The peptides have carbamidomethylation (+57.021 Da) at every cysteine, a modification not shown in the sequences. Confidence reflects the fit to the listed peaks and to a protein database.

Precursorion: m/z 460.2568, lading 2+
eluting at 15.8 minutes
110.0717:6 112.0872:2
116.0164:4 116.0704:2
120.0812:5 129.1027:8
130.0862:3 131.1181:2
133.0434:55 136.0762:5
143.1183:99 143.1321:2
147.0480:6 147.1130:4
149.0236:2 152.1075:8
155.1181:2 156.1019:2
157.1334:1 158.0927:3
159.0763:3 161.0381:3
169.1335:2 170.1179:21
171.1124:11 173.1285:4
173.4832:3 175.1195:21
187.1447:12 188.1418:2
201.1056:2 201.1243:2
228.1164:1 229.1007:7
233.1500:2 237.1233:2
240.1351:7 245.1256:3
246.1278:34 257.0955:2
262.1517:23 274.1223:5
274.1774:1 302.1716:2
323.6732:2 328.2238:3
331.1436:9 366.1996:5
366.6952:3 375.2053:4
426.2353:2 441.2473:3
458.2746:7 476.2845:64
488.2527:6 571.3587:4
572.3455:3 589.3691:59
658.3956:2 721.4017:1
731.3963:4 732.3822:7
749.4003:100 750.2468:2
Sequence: GLCLK(+86.04)SR
Estimated confidence: 45%
Competing matches: GLCIK(+86.04)SR (45%)
The sequence fits with Ile and with Leu.
Peak assignments for the leading candidate: 112.0872 -> imm(R-NH3) | 133.0434 -> imm(C(cam)) | 143.1183 -> a2 | 158.0927 -> y1-NH3 | 171.1124 -> b2 | 175.1195 -> y1 | 245.1256 -> y2-NH3 | 246.1278 -> int LC-CO | 262.1517 -> y2 | 274.1223 -> int LC | 274.1774 -> int K(+86.04)S-CO | 302.1716 -> int K(+86.04)S | 328.2238 -> int LK(+86.04) | 331.1436 -> b3 | 366.1996 -> y5-H2O++ | 375.2053 -> y5++ | 458.2746 -> y3-H2O | 476.2845 -> y3 | 488.2527 -> int CLK(+86.04) | 571.3587 -> y4-H2O | 572.3455 -> y4-NH3 | 589.3691 -> y4 | 731.3963 -> y5-H2O | 749.4003 -> y5

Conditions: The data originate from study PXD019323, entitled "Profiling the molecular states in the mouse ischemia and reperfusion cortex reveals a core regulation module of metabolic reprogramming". Origin (species): Mus musculus. Digestion of the proteins employed trypsin. Instrument and fragmentation method: Q Exactive Plus, HCD.